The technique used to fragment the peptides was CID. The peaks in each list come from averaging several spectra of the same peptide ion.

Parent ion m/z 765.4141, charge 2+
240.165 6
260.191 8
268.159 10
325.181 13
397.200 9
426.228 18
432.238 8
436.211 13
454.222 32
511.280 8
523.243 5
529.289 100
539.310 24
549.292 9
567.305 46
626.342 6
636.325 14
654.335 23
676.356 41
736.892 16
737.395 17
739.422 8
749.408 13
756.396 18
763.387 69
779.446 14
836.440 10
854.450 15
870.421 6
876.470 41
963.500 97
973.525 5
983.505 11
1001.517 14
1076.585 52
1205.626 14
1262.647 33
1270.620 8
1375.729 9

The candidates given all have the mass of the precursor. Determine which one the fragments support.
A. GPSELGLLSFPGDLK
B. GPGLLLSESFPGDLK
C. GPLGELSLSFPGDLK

C (GPLGELSLSFPGDLK).

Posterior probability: 0.99
Ion assignments: 260.191 y2 +LK, 432.238 y4 +GD, 529.289 y5 +P, 676.356 y6 +F, 763.387 y7 +S, 876.470 y8 +L, 963.500 y9 +S, 1076.585 y10 +L, 1205.626 y11 +E, 1262.647 y12 +G, 1375.729 y13 +L, 736.892 y14^2+ +P, 268.159 b3 +GPL, 325.181 b4 +G, 454.222 b5 +E, 567.305 b6 +L, 654.335 b7 +S, 854.450 b9 +LS, 1001.517 b10 +F, 1270.620 b13 +PGD, 511.280 y5-H2O, 436.211 b5-H2O, 549.292 b6-H2O, 636.325 b7-H2O, 749.408 b8-H2O, 836.440 b9-H2O, 983.505 b10-H2O, 240.165 a3, 426.228 a5, 539.310 a6, 626.342 a7, 973.525 a10, 756.396 parent-H2O^2+, 397.200 internal-PLGE, 737.395 y14^2+ isotope